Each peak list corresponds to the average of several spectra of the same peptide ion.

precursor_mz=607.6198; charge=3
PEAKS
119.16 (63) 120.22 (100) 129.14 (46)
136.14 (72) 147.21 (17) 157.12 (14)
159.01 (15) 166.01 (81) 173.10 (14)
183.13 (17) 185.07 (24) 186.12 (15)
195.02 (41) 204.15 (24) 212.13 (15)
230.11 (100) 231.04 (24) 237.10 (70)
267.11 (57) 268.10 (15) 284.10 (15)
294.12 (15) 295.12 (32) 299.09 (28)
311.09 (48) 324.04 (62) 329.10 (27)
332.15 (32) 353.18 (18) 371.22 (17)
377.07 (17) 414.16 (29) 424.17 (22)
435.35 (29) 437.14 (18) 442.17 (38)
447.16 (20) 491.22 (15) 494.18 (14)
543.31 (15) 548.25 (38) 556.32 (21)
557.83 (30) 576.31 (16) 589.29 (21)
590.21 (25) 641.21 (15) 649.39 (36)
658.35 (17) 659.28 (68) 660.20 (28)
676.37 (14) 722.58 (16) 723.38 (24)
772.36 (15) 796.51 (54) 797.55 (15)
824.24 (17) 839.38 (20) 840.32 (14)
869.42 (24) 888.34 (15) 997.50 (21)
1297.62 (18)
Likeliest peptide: TQFFADNGTYQTDKGK
Reliability: firm
Formula: C80H117N21O28
Share of listed intensity explained: 37%
Order taken from the database: T1-Q2, A5-D6, G8-T9
Fragment assignments:
120.22: immonium F
129.14: y1-H2O
136.14: immonium Y
147.21: y1
204.15: y2
212.13: b2-H2O
230.11: b2
332.15: y3
371.22: y10+++
377.07: b3
447.16: y4
548.25: y5
556.32: y10++
649.39: y12++
658.35: y6-H2O
676.37: y6
796.51: y14++
824.24: b7
839.38: y7
997.50: y9
1297.62: y12

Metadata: In terms of species, the sample is from Zea mays. The technique used to fragment the peptides was HCD. Fragments were measured at unit resolution, so match them within 0.5 m/z.